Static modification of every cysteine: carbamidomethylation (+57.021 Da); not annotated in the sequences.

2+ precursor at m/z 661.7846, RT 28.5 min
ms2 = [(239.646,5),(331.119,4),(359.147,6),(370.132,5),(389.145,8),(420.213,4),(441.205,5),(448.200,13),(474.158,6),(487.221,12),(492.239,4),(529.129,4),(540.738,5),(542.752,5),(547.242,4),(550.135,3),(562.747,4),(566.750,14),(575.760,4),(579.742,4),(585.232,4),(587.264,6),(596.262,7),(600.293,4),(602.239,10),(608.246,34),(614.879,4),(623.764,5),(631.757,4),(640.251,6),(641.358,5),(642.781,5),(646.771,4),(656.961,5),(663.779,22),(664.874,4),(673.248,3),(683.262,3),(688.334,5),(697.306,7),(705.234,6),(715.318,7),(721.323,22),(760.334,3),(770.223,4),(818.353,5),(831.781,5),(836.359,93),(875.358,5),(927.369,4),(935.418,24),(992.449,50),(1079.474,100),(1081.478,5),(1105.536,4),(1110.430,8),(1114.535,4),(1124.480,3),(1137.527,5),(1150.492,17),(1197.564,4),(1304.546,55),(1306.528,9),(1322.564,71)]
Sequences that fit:
  DGASGVDLCWDK | 99%
Monoisotopic mass: 1321.5609 Da
From protein: GYF domain-containing protein (PDIGIT_LOCUS7171, A0A9W4XV68)
Location: 138-149
Protein's organism: Periconia digitata
Neutral mass: 1321.555 Da
Peak assignments: 608.246 -> y4, 721.323 -> y5, 836.359 -> y6, 935.418 -> y7, 992.449 -> y8, 1079.474 -> y9, 1150.492 -> y10, 575.760 -> y10(2+), 331.119 -> b4, 487.221 -> b6, 602.239 -> b7, 715.318 -> b8, 875.358 -> b9, 818.353 -> y6-H2O, 566.750 -> y10-H2O(2+), 370.132 -> b5-H2O, 697.306 -> b8-H2O, 1322.564 -> prec, 389.145 -> internal-DLC

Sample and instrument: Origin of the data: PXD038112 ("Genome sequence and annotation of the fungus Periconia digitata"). Sample species: Periconia digitata. Conditions of this sample: strain: Y3 (CNCM I-4278); material: mycelium. Proteins were digested with trypsin. Data were collected on timsTOF Pro.